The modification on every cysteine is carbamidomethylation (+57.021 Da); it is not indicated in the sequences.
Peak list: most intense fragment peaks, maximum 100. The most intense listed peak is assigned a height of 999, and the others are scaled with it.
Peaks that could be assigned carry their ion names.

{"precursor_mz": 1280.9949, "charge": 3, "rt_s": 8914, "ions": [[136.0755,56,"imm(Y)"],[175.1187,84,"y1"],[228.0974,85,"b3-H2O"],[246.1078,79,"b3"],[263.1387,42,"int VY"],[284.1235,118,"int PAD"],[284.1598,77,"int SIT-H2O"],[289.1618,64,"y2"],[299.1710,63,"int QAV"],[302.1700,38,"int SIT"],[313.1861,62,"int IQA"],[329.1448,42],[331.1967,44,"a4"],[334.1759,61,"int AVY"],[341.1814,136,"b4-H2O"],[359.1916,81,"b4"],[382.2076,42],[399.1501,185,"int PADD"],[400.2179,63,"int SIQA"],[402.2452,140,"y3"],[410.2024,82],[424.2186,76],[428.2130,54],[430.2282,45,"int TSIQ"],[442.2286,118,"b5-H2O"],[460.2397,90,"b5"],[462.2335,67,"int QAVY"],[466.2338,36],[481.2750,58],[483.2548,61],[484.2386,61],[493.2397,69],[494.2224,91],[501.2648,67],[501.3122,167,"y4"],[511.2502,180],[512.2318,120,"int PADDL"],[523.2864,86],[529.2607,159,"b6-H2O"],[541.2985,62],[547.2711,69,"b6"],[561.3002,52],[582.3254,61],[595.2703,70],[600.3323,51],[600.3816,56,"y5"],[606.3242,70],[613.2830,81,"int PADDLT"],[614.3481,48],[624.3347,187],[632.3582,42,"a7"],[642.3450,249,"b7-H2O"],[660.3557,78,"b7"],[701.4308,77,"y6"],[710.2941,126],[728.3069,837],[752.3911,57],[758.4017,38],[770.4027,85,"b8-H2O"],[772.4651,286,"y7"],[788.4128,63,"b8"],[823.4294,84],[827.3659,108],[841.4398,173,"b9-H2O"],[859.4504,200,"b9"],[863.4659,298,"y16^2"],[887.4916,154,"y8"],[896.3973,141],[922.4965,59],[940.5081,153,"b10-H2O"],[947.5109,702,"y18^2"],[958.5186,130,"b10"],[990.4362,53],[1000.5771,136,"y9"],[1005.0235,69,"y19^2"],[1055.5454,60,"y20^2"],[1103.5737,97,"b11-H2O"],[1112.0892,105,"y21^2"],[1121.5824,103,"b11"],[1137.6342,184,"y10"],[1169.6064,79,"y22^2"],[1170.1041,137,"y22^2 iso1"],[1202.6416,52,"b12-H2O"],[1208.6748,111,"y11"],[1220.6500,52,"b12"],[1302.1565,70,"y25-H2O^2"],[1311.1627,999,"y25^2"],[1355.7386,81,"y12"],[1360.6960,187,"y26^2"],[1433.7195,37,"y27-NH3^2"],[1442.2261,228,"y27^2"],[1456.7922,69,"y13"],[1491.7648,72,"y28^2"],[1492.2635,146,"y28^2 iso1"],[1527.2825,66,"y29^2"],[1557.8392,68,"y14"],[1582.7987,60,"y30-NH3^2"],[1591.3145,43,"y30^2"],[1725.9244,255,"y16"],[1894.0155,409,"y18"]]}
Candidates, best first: {"TGSITSIQAVYVPADDLTDPAPATTFAHLDATVVLNR": "99%"}
Elemental formula: C170H270N44O57 | Calculated mass: 3839.9581 Da | Precursor error: +1.2 ppm | Bond coverage: 30 of 36 | Observed mass: 3839.963 Da | Order not shown by the fragments: T1-S3, P13-D15, P20-A21, P22-A23

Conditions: Conditions of this sample: organism: microbial mat metagenome (Epsilon- and Gammaproteobacteria); material: filamentous microbial biofilm; setting: shallow-water marine gas vent, about 3 m depth; extract: total protein, Laemmli buffer and urea, in-gel trypsin digest; method: label-free nanoLC-MS/MS, C18, Q Exactive HF, data-dependent acquisition. Proteins were cut into peptides with trypsin.